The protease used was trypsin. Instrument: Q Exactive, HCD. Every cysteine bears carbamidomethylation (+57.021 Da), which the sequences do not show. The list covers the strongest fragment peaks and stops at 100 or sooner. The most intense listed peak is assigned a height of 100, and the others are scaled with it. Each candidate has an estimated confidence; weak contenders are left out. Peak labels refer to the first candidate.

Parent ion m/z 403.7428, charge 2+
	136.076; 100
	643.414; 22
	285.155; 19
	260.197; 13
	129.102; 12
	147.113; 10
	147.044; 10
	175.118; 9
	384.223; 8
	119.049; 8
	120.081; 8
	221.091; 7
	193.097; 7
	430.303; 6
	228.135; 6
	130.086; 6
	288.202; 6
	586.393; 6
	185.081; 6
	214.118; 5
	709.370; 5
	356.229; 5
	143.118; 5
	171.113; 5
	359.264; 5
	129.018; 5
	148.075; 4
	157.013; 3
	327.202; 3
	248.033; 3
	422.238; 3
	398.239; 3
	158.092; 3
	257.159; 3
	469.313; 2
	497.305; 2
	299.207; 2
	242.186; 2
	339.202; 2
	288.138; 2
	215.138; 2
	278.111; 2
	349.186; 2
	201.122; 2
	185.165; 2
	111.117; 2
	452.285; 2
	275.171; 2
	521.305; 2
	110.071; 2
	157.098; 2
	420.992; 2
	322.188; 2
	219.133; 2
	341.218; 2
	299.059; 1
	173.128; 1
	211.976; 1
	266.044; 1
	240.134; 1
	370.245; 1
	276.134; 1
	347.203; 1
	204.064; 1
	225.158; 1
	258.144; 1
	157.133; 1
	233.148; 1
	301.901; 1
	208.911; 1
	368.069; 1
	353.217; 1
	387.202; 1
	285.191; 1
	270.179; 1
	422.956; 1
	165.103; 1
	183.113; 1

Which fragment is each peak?
y1-H2O (129.10), y1-NH3 (130.09), imm Y (136.08), int VA-CO (143.12), y1 (147.11), int GV (157.10), int VA (171.11), a2 (193.10), int GGV (214.12), b2 (221.09), int GVA (228.14), y2-H2O (242.19), y2 (260.20), int VAV (270.18), b3 (278.11), int GGVA (285.16), int GVAV (327.20), y3 (359.26), y4 (430.30), y6 (586.39), y7 (643.41)

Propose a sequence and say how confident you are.
YGGVAVLK
Confidence: 99%
Alternative assignments: none